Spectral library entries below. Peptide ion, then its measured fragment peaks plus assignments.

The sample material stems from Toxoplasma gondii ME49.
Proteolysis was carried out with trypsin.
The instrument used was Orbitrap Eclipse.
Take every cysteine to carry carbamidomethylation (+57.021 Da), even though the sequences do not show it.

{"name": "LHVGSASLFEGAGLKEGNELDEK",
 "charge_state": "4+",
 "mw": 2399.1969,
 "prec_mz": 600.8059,
 "ms2": [[120.081,100,"F immonium"],[680.344,60,"y13++"],[652.340,41,"b7"],[129.102,38,"y1-H2O"],[634.335,35,"b7-H2O"],[765.426,33,"b8"],[747.415,30,"b8-H2O"],[904.547,27],[744.865,26,"y14++"],[276.156,26,"y2"],[640.416,25],[818.402,25,"y15++"],[110.071,23,"H immonium"],[933.420,23,"y8"],[736.359,22,"y14-NH3++"],[258.145,22,"y2-H2O"],[148.897,22],[565.319,21,"b6"],[1061.516,19,"y9"],[251.151,19,"b2"],[691.390,18],[215.140,18,"internal-EL-CO"],[791.455,16],[592.322,16],[148.887,15],[147.113,15,"y1"],[201.123,14,"internal-SL"],[277.119,14,"internal-FE"],[391.185,14,"y3"],[175.119,14],[804.377,14,"y7"],[912.502,14,"b9"],[233.165,14],[249.124,13,"internal-FE-CO"],[735.863,13,"y14-H2O++"],[1032.621,12],[772.434,12],[612.422,12],[350.217,12,"b3"],[226.119,12],[531.261,12,"y9++"],[272.173,12],[136.076,12],[832.430,11],[651.829,11,"y12++"],[187.143,11],[200.139,11],[616.317,10,"y11++"],[148.918,10],[229.119,10,"internal-LD"],[159.092,10],[661.315,10],[790.458,10],[186.087,10,"internal-GAG"],[1027.496,10],[271.176,9],[671.332,9,"y13-H2O++"],[1084.521,9],[737.417,9],[494.761,9],[1085.541,9],[660.806,9],[243.135,8,"internal-EL"],[905.528,8]]}
Estimated probability: 99%

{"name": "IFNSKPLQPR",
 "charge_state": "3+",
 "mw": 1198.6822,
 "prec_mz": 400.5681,
 "ms2": [[610.367,100,"y5"],[129.101,56],[86.096,53,"L/I immonium"],[136.075,36],[147.112,32],[120.080,30,"F immonium"],[110.070,26],[244.165,23],[541.345,22],[626.434,22],[310.176,22],[130.085,20],[602.351,18],[171.149,16],[175.118,15,"y1"],[197.128,15],[251.150,14],[557.348,14],[215.139,13],[825.493,12,"y7"],[523.334,11],[233.164,10,"a2"],[440.298,10],[272.171,10,"y2"],[286.140,10],[531.294,9],[216.135,9],[204.133,8],[738.462,8,"y6"],[223.155,8],[423.234,8],[355.202,8],[513.322,8],[409.243,8],[569.266,8],[560.293,8],[654.429,8],[187.107,8],[701.419,8],[646.325,7],[339.202,7,"internal-PLQ"],[198.127,7],[317.217,7],[235.143,6],[262.117,6],[497.318,6],[354.212,6],[234.123,6],[556.341,6],[594.249,5],[157.132,5],[181.521,5],[166.060,5],[486.311,5],[416.284,5],[835.349,5],[226.155,5],[362.837,5],[255.144,4,"y2-NH3"],[732.332,4],[217.096,4],[178.133,4],[327.212,4],[518.232,4]]}
Estimated probability: 99%

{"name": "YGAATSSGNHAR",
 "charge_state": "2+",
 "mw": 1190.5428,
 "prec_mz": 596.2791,
 "ms2": [[829.392,100,"y8"],[728.344,88,"y7"],[900.428,59,"y9"],[292.130,56,"b3"],[221.093,56,"b2"],[641.312,34,"y6"],[1028.488,30,"y11"],[136.076,29,"Y immonium"],[554.281,22,"y5"],[514.749,19,"y11++"],[587.273,16,"precursor-H2O++"],[450.720,16,"y9++"],[971.462,16,"y10"],[415.199,14,"y8++"],[486.239,14,"y10++"],[477.232,11,"y10-H2O++"],[824.503,9],[505.745,9,"y11-H2O++"],[193.097,9,"a2"],[363.168,9,"b4"],[441.712,8,"y9-H2O++"],[175.119,8,"y1"],[335.172,7,"a4"],[181.521,7],[200.103,6,"internal-GAA"],[529.724,6],[811.381,6,"y8-H2O"],[383.216,6,"y3"],[246.157,6,"y2"],[406.195,6,"y8-H2O++"],[812.364,5,"y8-NH3"],[247.108,5],[753.464,5],[501.082,5],[882.422,5,"y9-H2O"],[450.026,5],[711.317,5,"y7-NH3"],[578.262,5],[446.204,5,"b5-H2O"],[364.674,5,"y7++"],[283.140,4],[497.253,4,"y4"],[318.147,4],[946.402,4,"b10"],[301.150,4,"internal-GAAT"],[555.012,4],[444.759,4],[292.167,4],[554.929,3],[397.189,3],[240.137,3],[655.282,3],[439.670,3],[793.383,3],[129.102,3],[263.169,3],[509.753,3],[468.230,3],[148.076,3],[169.097,3],[355.615,3],[116.145,2],[100.886,2],[103.515,2]]}
Estimated probability: 99%

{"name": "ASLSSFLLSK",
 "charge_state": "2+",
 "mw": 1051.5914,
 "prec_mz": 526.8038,
 "ms2": [[86.096,100,"L/I immonium"],[781.446,93,"y7"],[221.128,41],[804.450,34],[694.413,32,"y6"],[120.081,27,"F immonium"],[705.378,25],[894.527,24,"y8"],[201.123,19,"internal-SL"],[159.076,16,"b2"],[347.229,16,"y3"],[249.123,16],[173.129,16,"internal-SL-CO"],[704.377,15],[131.081,14,"a2"],[435.222,13,"internal-LSSF"],[254.151,13,"b3-H2O"],[234.144,11,"y2"],[681.379,11],[591.294,11],[171.112,11],[803.437,10],[348.193,10,"internal-SFL"],[147.113,10,"y1"],[691.409,10],[322.140,9,"internal-SSF"],[607.382,9,"y5"],[460.312,9,"y4"],[680.371,8],[83.060,8],[129.102,8,"y1-H2O"],[462.246,7],[304.130,7,"internal-SSF-H2O"],[784.468,7],[84.081,7,"K-NH3 immonium"],[763.449,7],[687.424,6],[1009.593,6],[605.371,6],[175.119,6],[981.578,6],[199.181,5],[548.315,5],[143.118,5],[530.304,5],[274.930,5],[110.071,4],[113.070,4],[141.065,4,"b2-H2O"],[102.055,4],[84.044,4],[111.343,4]]}
Estimated probability: 99%

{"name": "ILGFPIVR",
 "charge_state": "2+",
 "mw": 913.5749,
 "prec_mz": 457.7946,
 "ms2": [[688.414,100,"y6"],[86.096,63,"L/I immonium"],[199.180,36,"a2"],[484.325,33,"y4"],[801.497,31,"y7"],[227.176,12,"b2"],[120.081,11,"F immonium"],[175.119,9,"y1"],[284.197,8,"b3"],[467.298,8,"y4-NH3"],[631.393,5,"y5"],[183.149,4,"internal-PI-CO"],[211.144,4,"internal-PI"],[257.161,3,"y2-NH3"],[302.150,3,"internal-GFP"],[242.666,2,"y4++"],[671.388,2,"y6-NH3"],[415.235,2,"internal-LGFP"],[403.271,2],[177.102,2],[310.213,2,"internal-PIV"],[274.188,1,"y2"],[249.123,1],[278.153,1]]}
Estimated probability: 99%